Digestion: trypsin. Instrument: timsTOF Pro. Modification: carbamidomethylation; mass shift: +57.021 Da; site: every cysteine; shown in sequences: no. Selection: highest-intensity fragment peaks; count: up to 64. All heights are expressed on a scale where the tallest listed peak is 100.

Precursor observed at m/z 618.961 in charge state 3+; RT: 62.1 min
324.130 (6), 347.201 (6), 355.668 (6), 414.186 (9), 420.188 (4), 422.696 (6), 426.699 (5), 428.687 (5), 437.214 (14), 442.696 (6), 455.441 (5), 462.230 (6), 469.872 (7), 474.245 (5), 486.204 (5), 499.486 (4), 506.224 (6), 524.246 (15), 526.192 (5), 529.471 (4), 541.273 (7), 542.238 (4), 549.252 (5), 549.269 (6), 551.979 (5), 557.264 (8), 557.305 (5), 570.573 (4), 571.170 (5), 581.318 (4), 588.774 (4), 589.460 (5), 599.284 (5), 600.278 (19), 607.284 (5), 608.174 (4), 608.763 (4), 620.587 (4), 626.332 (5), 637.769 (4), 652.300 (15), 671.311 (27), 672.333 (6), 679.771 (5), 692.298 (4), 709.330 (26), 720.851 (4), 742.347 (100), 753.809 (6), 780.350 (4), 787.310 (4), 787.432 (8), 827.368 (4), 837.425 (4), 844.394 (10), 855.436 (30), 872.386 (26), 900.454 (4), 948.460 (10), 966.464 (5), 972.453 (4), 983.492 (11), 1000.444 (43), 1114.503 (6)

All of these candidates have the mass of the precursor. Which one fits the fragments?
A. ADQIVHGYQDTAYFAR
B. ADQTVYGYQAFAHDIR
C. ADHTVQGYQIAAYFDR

Option C.

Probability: 0.99
Peak identities: y6 (742.347), b9 (1000.444), y7 (855.436), y5 (671.311), b7 (709.330), b8 (872.386), y4 (600.278), b5 (524.246), b6 (652.300), y3 (437.214), y8 (983.492), a8 (844.394), b10(2+) (557.264), b3 (324.130), internal GYQI (462.230), y8-17 (966.464), b7-17 (692.298), y3-17 (420.188), y7-18 (837.425), a9 (972.453)